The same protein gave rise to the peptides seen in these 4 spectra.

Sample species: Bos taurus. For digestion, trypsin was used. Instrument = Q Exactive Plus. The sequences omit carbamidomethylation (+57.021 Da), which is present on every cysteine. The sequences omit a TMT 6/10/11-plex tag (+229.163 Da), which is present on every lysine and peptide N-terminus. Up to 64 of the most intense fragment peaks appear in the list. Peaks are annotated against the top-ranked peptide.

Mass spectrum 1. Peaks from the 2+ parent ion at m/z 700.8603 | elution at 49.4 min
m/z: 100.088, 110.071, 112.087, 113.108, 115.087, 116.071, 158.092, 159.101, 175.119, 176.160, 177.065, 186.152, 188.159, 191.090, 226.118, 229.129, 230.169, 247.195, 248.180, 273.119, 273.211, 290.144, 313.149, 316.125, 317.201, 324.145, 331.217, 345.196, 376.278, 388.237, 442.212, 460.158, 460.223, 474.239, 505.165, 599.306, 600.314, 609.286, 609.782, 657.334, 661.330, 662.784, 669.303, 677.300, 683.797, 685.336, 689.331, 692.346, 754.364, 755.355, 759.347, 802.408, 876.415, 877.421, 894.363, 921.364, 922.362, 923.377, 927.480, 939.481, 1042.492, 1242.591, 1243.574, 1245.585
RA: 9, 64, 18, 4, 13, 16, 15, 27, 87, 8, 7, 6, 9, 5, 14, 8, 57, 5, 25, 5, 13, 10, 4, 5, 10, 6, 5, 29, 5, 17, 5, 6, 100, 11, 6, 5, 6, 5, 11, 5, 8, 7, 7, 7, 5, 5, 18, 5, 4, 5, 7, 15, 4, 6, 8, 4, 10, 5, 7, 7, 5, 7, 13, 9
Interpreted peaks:
m/z 175.119: y1
m/z 110.071: Imm-H
m/z 230.169: whole tag
m/z 112.087: Imm-R-NH3
m/z 689.331: b4
m/z 802.408: b5
m/z 158.092: y1-NH3
m/z 474.239: b2
m/z 939.481: b6
m/z 927.480: y7
m/z 692.346: precursor-NH3²⁺
m/z 599.306: y4
m/z 331.217: a1
Top candidate: EDNTIHWTR, confident

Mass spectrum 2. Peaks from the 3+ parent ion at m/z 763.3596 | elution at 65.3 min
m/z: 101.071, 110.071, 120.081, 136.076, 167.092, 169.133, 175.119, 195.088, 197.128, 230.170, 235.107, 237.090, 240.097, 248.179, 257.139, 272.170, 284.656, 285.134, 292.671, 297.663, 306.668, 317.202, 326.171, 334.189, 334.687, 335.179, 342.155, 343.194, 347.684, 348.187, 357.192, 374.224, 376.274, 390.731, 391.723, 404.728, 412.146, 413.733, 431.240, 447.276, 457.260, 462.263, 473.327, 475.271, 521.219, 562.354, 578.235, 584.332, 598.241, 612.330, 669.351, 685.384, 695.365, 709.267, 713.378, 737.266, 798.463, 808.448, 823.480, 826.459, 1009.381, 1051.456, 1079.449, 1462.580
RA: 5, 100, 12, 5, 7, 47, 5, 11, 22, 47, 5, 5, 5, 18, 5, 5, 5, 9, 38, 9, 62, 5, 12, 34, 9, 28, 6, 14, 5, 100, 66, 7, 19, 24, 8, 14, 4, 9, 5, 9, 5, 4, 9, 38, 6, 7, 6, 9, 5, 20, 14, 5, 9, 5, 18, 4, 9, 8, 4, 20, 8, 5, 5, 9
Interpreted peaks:
m/z 348.187: b5-H2O²⁺
m/z 110.071: Imm-H
m/z 357.192: b5²⁺
m/z 306.668: b4²⁺
m/z 169.133: internal-PV-CO
m/z 230.170: whole tag
m/z 475.271: b3
m/z 197.128: internal-PV
m/z 612.330: b4
m/z 826.459: b6
m/z 713.378: b5
m/z 404.728: b6-H2O²⁺
m/z 120.081: Imm-F
m/z 326.171: internal-PVE
m/z 195.088: internal-GH
m/z 285.134: internal-HF
m/z 695.365: b5-H2O
m/z 584.332: a4
m/z 413.733: b6²⁺
m/z 297.663: b4-H2O²⁺
m/z 447.276: a3
m/z 798.463: a6
m/z 808.448: b6-H2O
m/z 1009.381: y9
m/z 167.092: internal-GH-CO
m/z 374.224: b2
m/z 342.155: internal-GHF
m/z 521.219: y4
m/z 578.235: y5
m/z 317.202: b1
m/z 685.384: a5
m/z 235.107: internal-FS
m/z 457.260: b3-H2O
m/z 101.071: Imm-Q
m/z 257.139: internal-HF-CO
m/z 237.090: y2
m/z 462.263: b7²⁺
Top candidate: SGTHTLPVEQGDMQGHFSM, confident

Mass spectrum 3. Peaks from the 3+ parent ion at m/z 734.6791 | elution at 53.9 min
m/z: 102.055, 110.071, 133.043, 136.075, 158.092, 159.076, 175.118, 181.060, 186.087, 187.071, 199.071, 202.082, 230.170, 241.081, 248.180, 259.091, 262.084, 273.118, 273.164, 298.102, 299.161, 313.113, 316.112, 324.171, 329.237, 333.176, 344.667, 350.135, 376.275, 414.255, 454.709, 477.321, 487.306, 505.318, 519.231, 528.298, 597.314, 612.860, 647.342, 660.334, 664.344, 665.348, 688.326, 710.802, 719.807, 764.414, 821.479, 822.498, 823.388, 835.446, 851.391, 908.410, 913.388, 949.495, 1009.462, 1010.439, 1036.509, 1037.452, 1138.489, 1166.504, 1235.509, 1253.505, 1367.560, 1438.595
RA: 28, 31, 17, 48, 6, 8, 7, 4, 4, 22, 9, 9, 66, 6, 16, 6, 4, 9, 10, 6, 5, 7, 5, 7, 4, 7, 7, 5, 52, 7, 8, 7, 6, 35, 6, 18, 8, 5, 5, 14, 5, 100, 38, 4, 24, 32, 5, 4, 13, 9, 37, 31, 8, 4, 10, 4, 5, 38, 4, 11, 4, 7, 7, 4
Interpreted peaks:
m/z 665.348: y3
m/z 230.170: whole tag
m/z 376.275: y1
m/z 136.075: Imm-Y
m/z 688.326: b4
m/z 1037.452: b7
m/z 851.391: b5
m/z 505.318: y2
m/z 764.414: y4
m/z 908.410: b6
m/z 102.055: Imm-E
m/z 187.071: internal-GE
m/z 528.298: b3
m/z 133.043: Imm-C(cam)
m/z 660.334: a4
m/z 823.388: a5
m/z 1166.504: b8
m/z 1009.462: a7
m/z 202.082: internal-SN
m/z 273.118: internal-SNA
m/z 835.446: y5
m/z 159.076: internal-GE-CO
m/z 333.176: y3²⁺
m/z 1367.560: b10
m/z 324.171: y3-H2O²⁺
m/z 414.255: b2
m/z 241.081: internal-EE-H2O
m/z 259.091: internal-EE
m/z 487.306: y2-H2O
m/z 158.092: internal-NA-CO
m/z 298.102: internal-GEE-H2O
m/z 316.112: internal-GEE
m/z 647.342: y3-H2O
m/z 350.135: internal-YGE
m/z 949.495: y6
m/z 186.087: internal-NA
m/z 1438.595: b11
m/z 1235.509: b9-H2O
Top candidate: PSNCYGEESNAVCEK, confident

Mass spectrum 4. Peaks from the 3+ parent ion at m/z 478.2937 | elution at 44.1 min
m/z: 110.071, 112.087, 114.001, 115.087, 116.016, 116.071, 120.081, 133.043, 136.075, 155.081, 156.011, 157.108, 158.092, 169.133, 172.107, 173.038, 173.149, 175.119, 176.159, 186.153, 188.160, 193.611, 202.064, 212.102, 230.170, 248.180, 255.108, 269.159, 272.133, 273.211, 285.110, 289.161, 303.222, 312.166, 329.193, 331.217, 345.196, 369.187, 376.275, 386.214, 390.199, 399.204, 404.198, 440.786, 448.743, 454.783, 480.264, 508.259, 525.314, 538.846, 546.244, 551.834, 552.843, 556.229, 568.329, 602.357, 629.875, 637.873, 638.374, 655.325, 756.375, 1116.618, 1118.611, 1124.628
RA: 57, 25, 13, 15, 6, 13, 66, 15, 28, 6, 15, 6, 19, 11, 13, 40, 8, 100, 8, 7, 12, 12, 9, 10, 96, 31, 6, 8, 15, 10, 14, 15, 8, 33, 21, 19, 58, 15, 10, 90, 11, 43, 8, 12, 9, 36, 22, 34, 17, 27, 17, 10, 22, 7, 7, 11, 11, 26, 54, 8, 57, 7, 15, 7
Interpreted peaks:
m/z 175.119: y1
m/z 230.170: whole tag
m/z 454.783: b4²⁺
m/z 312.166: y3-NH3
m/z 136.075: Imm-Y
m/z 112.087: Imm-R-NH3
m/z 552.843: b6²⁺
m/z 329.193: y3
m/z 158.092: y1-NH3
m/z 331.217: b1
m/z 525.314: y5
m/z 629.875: b8²⁺
m/z 551.834: y8²⁺
m/z 303.222: a1
m/z 157.108: y1-H2O
Top candidate: TYGKPVPGR, fairly confident

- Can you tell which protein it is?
  Alpha-2-macroglobulin (A2M, Q7SIH1).